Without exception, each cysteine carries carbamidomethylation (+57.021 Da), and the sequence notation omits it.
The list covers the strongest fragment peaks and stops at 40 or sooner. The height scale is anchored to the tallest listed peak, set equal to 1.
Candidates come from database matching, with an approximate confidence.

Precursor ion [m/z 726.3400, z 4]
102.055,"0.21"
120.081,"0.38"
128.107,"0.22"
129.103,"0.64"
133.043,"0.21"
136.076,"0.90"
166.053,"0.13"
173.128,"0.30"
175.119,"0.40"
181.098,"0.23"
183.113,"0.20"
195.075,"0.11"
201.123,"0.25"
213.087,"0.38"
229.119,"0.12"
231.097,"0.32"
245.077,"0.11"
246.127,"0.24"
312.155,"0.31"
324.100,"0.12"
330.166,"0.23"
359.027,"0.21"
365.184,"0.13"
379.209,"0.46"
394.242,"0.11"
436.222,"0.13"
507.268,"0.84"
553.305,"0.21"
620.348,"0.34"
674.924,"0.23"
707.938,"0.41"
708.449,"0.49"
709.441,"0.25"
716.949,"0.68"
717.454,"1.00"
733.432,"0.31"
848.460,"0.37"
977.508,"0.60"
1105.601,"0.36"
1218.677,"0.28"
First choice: ETVYCLN(+0.98)DDDETEVLKEDIIQGFR - 0.60 or ETVYCLNDDDETEVLKEDIIQGFR with an M+1 precursor - 0.30
Source protein: X-ray repair cross-complementing protein 5 (XRCC5, P13010) | Protein's organism: Homo sapiens
Labelled peaks (top candidate): a1 (102.055) | Imm-F (120.081) | Imm-C(cam) (133.043) | Imm-Y (136.076) | internal TV-CO (173.128) | y1 (175.119) | internal TV-H2O (183.113) | internal TV (201.123) | b2-H2O (213.087) | internal LN(+0.98) (229.119) | b2 (231.097) | internal DE (245.077) | b3-H2O (312.155) | internal YC (324.100) | b3 (330.166) | y3 (379.209) | y4 (507.268) | y9^2 (553.305) | y5 (620.348) | y6 (733.432) | y7 (848.460) | y8 (977.508) | y9 (1105.601) | y10 (1218.677)

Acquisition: The sample material stems from Homo sapiens. Conditions of this sample: strain: HUVEC (primary human umbilical vein endothelial cells); material: endothelial cells; treatment: interleukin 1-beta; extract: nuclear protein fraction; method: label-free DDA, Q Exactive. Digestion enzyme: trypsin. The fragmentation method was HCD.